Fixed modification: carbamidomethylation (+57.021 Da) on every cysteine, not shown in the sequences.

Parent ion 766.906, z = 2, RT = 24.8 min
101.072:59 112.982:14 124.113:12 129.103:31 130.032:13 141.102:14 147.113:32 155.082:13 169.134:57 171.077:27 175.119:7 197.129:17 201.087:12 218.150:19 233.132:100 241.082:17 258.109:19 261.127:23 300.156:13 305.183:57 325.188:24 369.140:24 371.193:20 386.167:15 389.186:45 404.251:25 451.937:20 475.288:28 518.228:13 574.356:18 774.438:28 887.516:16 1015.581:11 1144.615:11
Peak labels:
ion	m/z
y1	147.113
y2	218.150
y3	305.183
y4	404.251
y5	475.288
y6	574.356
y8	774.438
y9	887.516
y10	1015.581
y11	1144.615
b2	261.127
b3	389.186
b4	518.228
y1-H2O	129.103
b2-CH4SO	197.129
b3-CH4SO	325.188
a2	233.132
internal-AE	201.087
internal-QE	258.109
internal-AEV	300.156
internal-LQE	371.193
internal-QEQ	386.167
Imm-Q	101.072
Match: M[Oxidation]LQEQLAEVAVSAK, very strong
Chemical formula: C65H113N17O23S
Bond coverage: 11 of 13
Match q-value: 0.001
Measured neutral mass: 1531.797 Da
Order not shown by the fragments: M1-L2, A7-E8

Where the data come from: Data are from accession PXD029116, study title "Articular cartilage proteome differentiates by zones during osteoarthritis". Sampled organism(s): Homo sapiens. Sample details: material: articular cartilage; extract: middle zone. For digestion, trypsin was used. The mass spectrometer was Q Exactive.